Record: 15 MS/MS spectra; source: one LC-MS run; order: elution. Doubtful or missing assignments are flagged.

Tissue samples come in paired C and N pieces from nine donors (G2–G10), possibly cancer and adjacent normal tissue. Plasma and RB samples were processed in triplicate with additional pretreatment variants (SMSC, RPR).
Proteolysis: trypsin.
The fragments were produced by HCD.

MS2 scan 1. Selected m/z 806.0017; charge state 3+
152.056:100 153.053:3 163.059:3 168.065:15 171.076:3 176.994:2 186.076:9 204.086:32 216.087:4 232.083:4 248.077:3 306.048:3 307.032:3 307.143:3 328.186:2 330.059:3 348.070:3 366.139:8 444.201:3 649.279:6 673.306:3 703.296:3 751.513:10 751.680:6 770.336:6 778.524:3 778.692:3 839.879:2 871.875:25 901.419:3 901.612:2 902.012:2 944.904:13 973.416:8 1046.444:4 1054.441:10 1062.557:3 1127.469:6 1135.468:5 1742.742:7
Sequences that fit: {"AM(ox)SGINN(HexNAc2Hex2Fuc1)YTQHC(cam)K": "fairly high, 90%"}
Modifications: oxidation on M2, an N-glycan of composition HexNAc2Hex2Fuc1 on N7 and carbamidomethylation on C12 | Molecular formula: C96H154N22O46S2 | Bond coverage: 3 of 12
What each peak is: 168.065 [oxonium HexNAc-2H2O]; 186.076 [oxonium HexNAc-H2O]; 204.086 [oxonium HexNAc]; 307.143 [y2]; 366.139 [oxonium HexHexNAc]; 444.201 [y3]; 649.279 [Y2^3+]; 673.306 [y5]; 703.296 [Y3^3+]; 770.336 [Y0^2+]; 871.875 [Y1^2+]; 944.904 [Y1+Fuc^2+]; 973.416 [Y2^2+]; 1046.444 [y8-18]; 1054.441 [Y3^2+]; 1135.468 [Y4^2+]; 1742.742 [Y1]

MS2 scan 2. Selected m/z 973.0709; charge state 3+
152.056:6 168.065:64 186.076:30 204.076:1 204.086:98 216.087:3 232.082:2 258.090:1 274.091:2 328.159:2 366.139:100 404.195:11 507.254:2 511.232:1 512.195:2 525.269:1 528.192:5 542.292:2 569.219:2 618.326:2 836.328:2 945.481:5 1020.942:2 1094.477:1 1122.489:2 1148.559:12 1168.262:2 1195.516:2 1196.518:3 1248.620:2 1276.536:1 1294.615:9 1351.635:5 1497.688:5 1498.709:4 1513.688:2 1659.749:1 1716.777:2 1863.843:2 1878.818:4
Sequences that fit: {"GGN(HexNAc5Hex5Fuc1)VTLPC(cam)K": "fairly high, 90%"}
Modifications: an N-glycan of composition HexNAc5Hex5Fuc1 on N3 and carbamidomethylation on C8 | Molecular formula: C115H193N17O67S | Bond coverage: 2 of 8
What each peak is: 168.065 [oxonium HexNAc-2H2O]; 186.076 [oxonium HexNAc-H2O]; 204.086 [oxonium HexNAc]; 258.090 [PC(cam) internal]; 328.159 [b4]; 366.139 [oxonium HexHexNAc]; 404.195 [y3]; 512.195 [oxonium HexHexNAcFuc]; 525.269 [b6-17]; 528.192 [oxonium Hex2HexNAc]; 542.292 [b6]; 618.326 [y5]; 945.481 [Y0]; 1148.559 [Y1]; 1294.615 [Y1+Fuc]; 1351.635 [Y2]; 1497.688 [Y2+Fuc]; 1513.688 [Y3]

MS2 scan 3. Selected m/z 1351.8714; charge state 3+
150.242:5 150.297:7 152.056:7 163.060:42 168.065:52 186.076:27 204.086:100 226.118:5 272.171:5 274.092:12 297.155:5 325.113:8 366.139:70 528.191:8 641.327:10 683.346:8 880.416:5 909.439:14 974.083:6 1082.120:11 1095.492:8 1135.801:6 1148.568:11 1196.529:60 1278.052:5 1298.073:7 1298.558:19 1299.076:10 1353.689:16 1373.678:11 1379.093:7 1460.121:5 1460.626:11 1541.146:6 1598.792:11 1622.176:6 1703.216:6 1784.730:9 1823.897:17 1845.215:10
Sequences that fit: no reliable match

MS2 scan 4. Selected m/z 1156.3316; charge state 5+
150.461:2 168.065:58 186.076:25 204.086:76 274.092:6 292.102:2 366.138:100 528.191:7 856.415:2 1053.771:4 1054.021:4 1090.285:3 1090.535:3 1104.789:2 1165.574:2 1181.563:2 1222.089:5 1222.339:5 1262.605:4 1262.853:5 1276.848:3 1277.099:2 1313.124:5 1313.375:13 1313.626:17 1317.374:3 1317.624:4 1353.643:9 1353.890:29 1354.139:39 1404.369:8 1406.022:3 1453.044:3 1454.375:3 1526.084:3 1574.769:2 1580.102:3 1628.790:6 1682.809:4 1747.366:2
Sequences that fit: no reliable match

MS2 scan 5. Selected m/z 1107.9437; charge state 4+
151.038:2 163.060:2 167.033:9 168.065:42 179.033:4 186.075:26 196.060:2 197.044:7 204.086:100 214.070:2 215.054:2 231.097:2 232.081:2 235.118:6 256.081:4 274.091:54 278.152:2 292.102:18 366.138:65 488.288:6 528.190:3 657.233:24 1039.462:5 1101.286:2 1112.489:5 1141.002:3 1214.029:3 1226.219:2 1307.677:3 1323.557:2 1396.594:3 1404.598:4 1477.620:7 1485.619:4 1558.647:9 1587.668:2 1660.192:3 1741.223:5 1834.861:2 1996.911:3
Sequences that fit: {"HPC(cam)N(HexNAc5Hex5Fuc1NeuAc2)ITEEDYQPLMK": "fairly high, 90%"}
Modifications: carbamidomethylation on C3 and an N-glycan of composition HexNAc5Hex5Fuc1NeuAc2 on N4 | Molecular formula: C178H282N28O97S2 | Bond coverage: 3 of 14
What each peak is: 168.065 [oxonium HexNAc-2H2O]; 186.075 [oxonium HexNAc-H2O]; 204.086 [oxonium HexNAc]; 231.097 [TE internal]; 235.118 [b2]; 274.091 [oxonium NeuAc-H2O]; 278.152 [y2]; 292.102 [oxonium NeuAc]; 366.138 [oxonium HexHexNAc]; 488.288 [y4]; 528.190 [oxonium Hex2HexNAc]; 657.233 [oxonium HexHexNAcNeuAc]; 1039.462 [Y1^2+]; 1112.489 [Y1+Fuc^2+]; 1141.002 [Y2^2+]; 1214.029 [Y2+Fuc^2+]

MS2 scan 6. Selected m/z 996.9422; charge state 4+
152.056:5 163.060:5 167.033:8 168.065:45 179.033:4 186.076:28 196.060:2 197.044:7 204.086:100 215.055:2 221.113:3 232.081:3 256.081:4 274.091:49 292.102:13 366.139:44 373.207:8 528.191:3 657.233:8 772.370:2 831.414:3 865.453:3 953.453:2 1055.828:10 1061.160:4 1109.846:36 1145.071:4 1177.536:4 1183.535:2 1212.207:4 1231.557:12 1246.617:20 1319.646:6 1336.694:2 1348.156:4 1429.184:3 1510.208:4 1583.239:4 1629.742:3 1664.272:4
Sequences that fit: no peptide assigned

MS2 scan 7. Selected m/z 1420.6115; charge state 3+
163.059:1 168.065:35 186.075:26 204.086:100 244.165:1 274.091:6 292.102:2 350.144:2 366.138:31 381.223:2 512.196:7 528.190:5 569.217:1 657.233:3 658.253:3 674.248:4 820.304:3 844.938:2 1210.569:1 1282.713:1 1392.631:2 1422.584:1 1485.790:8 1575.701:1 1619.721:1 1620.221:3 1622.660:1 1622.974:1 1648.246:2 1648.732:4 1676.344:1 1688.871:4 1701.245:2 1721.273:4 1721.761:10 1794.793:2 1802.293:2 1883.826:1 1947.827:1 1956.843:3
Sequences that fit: {"AEFNITLIHPK carrying about 2977 Da of N-glycan of unsettled composition": "fairly high, 90%"}
What each peak is: 168.065 [oxonium HexNAc-2H2O]; 186.075 [oxonium HexNAc-H2O]; 204.086 [oxonium HexNAc]; 244.165 [y2]; 274.091 [oxonium NeuAc-H2O]; 292.102 [oxonium NeuAc]; 366.138 [oxonium HexHexNAc]; 381.223 [y3]; 512.196 [oxonium HexHexNAcFuc]; 528.190 [oxonium Hex2HexNAc]; 657.233 [oxonium HexHexNAcNeuAc]; 844.938 [Y2^2+]; 1282.713 [Y0]; 1485.790 [Y1]; 1688.871 [Y2]

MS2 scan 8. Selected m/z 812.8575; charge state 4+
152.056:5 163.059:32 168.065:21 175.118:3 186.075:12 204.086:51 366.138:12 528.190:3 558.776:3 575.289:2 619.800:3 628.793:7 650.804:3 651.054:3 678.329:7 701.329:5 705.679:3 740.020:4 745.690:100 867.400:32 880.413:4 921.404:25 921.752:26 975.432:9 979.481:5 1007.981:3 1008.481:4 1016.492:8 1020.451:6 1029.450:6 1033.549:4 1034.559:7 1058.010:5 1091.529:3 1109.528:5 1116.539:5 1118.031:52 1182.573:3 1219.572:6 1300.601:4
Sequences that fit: {"RFAEAAC(cam)DVVHVMLN(HexNAc2Hex5)GSR": "fairly high, 90%"}
Modifications: carbamidomethylation on C7 and an N-glycan of composition HexNAc2Hex5 on N15 | Molecular formula: C131H214N30O61S2 | Bond coverage: 5 of 17
What each peak is: 168.065 [oxonium HexNAc-2H2O]; 175.118 [y1]; 186.075 [oxonium HexNAc-H2O]; 204.086 [oxonium HexNAc]; 366.138 [oxonium HexHexNAc]; 528.190 [oxonium Hex2HexNAc]; 575.289 [b5]; 628.793 [b11^2+]; 650.804 [Y3^4+]; 651.054 [Y3^4+ 13C]; 678.329 [b12^2+]; 745.690 [Y1^3+]; 867.400 [Y3^3+]; 975.432 [Y5^3+]; 1016.492 [Y0^2+]; 1020.451 [b9]; 1118.031 [Y1^2+]; 1219.572 [Y2^2+]; 1300.601 [Y3^2+]

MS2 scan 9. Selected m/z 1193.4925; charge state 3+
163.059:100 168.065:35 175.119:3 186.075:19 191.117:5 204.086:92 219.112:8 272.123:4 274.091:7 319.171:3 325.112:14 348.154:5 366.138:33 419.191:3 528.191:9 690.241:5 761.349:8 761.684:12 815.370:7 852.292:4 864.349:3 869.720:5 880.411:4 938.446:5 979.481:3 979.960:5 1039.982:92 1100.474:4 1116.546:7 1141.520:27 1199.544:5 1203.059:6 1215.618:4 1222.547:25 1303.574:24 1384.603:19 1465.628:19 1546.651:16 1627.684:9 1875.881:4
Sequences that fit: {"FAEAAC(cam)DVVHVMLNGSR, glycosylated (about 1703 Da of glycan, composition uncertain)": "fairly high, 90%"}
What each peak is: 168.065 [oxonium HexNAc-2H2O]; 175.119 [y1]; 186.075 [oxonium HexNAc-H2O]; 191.117 [a2]; 204.086 [oxonium HexNAc]; 219.112 [b2]; 272.123 [AEA internal]; 319.171 [y3]; 348.154 [b3]; 366.138 [oxonium HexHexNAc]; 419.191 [b4]; 528.191 [oxonium Hex2HexNAc]; 761.349 [Y2^3+]; 761.684 [Y2^3+ 13C]; 815.370 [Y3^3+]; 864.349 [b8]; 938.446 [Y0^2+]; 1039.982 [Y1^2+]; 1100.474 [b10]; 1141.520 [Y2^2+]; 1199.544 [b11]; 1222.547 [Y3^2+]; 1303.574 [Y4^2+]; 1384.603 [Y5^2+]; 1875.881 [Y0]

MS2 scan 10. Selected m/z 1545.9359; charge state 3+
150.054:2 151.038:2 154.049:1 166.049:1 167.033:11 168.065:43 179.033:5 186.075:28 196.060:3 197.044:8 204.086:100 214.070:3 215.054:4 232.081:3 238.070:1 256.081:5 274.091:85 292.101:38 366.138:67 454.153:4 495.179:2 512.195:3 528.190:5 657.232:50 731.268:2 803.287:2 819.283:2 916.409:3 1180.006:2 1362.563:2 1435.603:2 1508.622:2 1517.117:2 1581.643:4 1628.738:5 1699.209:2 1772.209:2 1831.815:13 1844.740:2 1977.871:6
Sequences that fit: no peptide assigned

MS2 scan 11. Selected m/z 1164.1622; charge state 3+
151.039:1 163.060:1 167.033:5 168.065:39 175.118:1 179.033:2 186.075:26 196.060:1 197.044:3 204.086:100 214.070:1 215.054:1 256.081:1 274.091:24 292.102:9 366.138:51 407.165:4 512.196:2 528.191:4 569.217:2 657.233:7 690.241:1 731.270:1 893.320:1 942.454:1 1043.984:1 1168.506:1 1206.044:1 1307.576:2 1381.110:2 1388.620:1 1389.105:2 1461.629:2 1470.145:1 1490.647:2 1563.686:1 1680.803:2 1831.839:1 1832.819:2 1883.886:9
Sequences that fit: no peptide assigned

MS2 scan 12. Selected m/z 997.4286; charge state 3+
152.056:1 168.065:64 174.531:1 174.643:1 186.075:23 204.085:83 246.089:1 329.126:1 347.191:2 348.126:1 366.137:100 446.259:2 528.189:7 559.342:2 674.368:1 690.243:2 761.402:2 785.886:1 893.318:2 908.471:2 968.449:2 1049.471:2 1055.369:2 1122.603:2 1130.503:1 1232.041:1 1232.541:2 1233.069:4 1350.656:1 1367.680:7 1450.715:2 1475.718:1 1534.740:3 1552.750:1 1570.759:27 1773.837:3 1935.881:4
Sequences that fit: {"N(HexNAc4Hex5)MTLFSDLVAEK": "fairly high, 90%"}
Modifications: an N-glycan of composition HexNAc4Hex5 on N1 | Molecular formula: C122H200N18O65S | Bond coverage: 7 of 11
What each peak is: 168.065 [oxonium HexNAc-2H2O]; 186.075 [oxonium HexNAc-H2O]; 204.085 [oxonium HexNAc]; 246.089 [b2]; 329.126 [b3-18]; 347.191 [y3]; 366.137 [oxonium HexHexNAc]; 446.259 [y4]; 528.189 [oxonium Hex2HexNAc]; 559.342 [y5]; 674.368 [y6]; 761.402 [y7]; 785.886 [Y1^2+]; 908.471 [y8]; 968.449 [Y3^2+]; 1049.471 [Y4^2+]; 1122.603 [y10]; 1130.503 [Y5^2+]; 1367.680 [Y0]; 1570.759 [Y1]; 1773.837 [Y2]; 1935.881 [Y3]

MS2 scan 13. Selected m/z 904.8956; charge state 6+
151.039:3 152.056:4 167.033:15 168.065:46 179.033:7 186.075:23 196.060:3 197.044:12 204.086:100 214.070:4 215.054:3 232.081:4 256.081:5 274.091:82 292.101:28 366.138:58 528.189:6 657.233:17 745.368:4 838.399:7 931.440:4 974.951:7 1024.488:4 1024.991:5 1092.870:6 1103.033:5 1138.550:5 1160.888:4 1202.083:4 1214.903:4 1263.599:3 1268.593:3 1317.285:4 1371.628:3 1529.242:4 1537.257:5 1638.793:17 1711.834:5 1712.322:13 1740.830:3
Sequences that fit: {"VN(HexNAc4Hex5Fuc1NeuAc2)GTWLQAGVVSWGEGC(cam)AQPNRPGIYTR": "fairly high, 90%"}
Modifications: an N-glycan of composition HexNAc4Hex5Fuc1NeuAc2 on N2 and carbamidomethylation on C17 | Molecular formula: C225H351N47O105S | Bond coverage: 6 of 27
What each peak is: 168.065 [oxonium HexNAc-2H2O]; 186.075 [oxonium HexNAc-H2O]; 204.086 [oxonium HexNAc]; 274.091 [oxonium NeuAc-H2O]; 292.101 [oxonium NeuAc]; 366.138 [oxonium HexHexNAc]; 528.189 [oxonium Hex2HexNAc]; 657.233 [oxonium HexHexNAcNeuAc]; 745.368 [y13^2+]; 838.399 [y15^2+]; 931.440 [y16^2+]; 974.951 [y17^2+]; 1024.488 [y18^2+]; 1024.991 [y18^2+ 13C]; 1092.870 [Y1^3+]; 1202.083 [y22^2+]; 1268.593 [Y4^3+]; 1537.257 [Y0^2+]; 1638.793 [Y1^2+]; 1711.834 [Y1+Fuc^2+]; 1712.322 [Y1+Fuc^2+ 13C]

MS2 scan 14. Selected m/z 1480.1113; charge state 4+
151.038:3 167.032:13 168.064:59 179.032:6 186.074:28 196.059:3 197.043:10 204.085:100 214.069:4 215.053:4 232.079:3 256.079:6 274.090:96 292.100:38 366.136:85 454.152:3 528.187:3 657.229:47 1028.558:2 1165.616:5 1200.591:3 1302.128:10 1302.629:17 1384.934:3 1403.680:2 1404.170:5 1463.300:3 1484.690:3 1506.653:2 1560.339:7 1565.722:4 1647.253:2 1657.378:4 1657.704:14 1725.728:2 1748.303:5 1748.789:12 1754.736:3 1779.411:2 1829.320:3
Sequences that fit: not identified

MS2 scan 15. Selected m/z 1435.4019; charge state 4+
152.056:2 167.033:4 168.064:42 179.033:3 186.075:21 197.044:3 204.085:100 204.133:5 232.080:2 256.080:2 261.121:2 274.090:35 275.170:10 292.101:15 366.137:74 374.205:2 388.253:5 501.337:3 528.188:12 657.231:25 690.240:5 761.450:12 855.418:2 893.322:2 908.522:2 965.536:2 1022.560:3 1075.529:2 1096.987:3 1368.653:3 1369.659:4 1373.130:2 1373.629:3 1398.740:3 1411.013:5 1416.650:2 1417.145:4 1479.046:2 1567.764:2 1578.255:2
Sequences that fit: no peptide assigned